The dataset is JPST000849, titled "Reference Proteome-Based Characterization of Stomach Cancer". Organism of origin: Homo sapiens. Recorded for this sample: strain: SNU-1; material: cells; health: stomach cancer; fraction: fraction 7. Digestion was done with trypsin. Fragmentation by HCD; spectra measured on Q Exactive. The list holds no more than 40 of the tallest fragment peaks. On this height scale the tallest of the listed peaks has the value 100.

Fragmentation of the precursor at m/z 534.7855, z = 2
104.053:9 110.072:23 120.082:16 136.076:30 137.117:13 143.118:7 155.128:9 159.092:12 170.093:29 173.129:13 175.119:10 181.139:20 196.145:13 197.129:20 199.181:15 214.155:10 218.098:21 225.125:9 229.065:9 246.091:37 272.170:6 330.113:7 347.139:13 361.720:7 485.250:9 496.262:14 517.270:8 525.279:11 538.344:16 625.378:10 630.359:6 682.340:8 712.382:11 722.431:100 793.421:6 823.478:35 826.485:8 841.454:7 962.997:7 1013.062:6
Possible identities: {"NMTPSPFLR[+6.0201]": "99%"}
Modified residues: a heavy SILAC label on R9; Chemical formula: C41[13C]6H75N13O13S; Calculated mass: 1067.5529 Da; Precursor error: +3.3 ppm; Matched intensity: 48%; Protein's organism: Homo sapiens; Order not fixed by the main ion series: N1-M2, P6-L8
Assigned peaks: y1 = 181.139; y4 = 538.344; y5 = 625.378; y6 = 722.431; y6++ = 361.720; y7 = 823.478; b2 = 246.091; b3 = 347.139; b2-NH3 = 229.065; b3-NH3 = 330.113; a2 = 218.098; immonium M = 104.053; immonium F = 120.082